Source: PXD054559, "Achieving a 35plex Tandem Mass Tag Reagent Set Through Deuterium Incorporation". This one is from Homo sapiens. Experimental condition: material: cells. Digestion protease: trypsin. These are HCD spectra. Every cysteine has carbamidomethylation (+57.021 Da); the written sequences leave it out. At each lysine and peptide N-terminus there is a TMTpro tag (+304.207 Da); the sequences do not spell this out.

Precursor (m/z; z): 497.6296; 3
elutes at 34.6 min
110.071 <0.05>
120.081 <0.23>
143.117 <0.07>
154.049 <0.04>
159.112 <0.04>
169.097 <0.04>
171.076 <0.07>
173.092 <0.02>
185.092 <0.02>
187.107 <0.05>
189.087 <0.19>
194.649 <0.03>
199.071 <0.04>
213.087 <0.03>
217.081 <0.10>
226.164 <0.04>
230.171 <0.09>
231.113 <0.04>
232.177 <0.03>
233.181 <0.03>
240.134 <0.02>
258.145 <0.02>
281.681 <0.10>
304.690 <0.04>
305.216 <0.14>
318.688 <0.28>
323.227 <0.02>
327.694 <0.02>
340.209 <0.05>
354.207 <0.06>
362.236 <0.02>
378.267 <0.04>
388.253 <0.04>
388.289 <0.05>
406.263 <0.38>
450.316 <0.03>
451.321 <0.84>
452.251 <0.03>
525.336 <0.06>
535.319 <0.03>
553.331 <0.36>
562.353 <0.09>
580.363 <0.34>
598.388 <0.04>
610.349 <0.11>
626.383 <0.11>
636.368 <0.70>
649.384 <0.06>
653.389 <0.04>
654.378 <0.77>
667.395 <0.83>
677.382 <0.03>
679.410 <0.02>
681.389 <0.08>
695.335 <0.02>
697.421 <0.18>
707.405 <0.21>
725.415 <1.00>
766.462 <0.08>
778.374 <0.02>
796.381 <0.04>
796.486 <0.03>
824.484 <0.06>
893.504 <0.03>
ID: TFTAVSEK (very strong)
Molecular formula: C55[13C]14H113N11[15N]4O20 | Bonds covered: 7 of 7 | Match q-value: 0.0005 | Protein: Bleomycin hydrolase (BLMH, Q13867) | Specificity: one end was not made by the enzyme
Matched peaks:
  451.321 y1
  226.164 y1²⁺
  580.363 y2
  667.395 y3
  766.462 y4
  406.263 b1
  553.331 b2
  654.378 b3
  725.415 b4
  824.484 b5
  562.353 y2-H2O
  281.681 y2-H2O²⁺
  649.384 y3-H2O
  535.319 b2-H2O
  636.368 b3-H2O
  707.405 b4-H2O
  893.504 b6-H2O
  378.267 a1
  525.336 a2
  626.383 a3
  697.421 a4
  796.486 a5
  159.112 int. VS-CO
  169.097 int. VS-H2O
  173.092 int. TA
  187.107 int. VS
  189.087 int. SE-CO
  199.071 int. SE-H2O
  217.081 int. SE
  240.134 int. AVS-H2O
  258.145 int. AVS
  120.081 imm(F)
  305.216 whole tag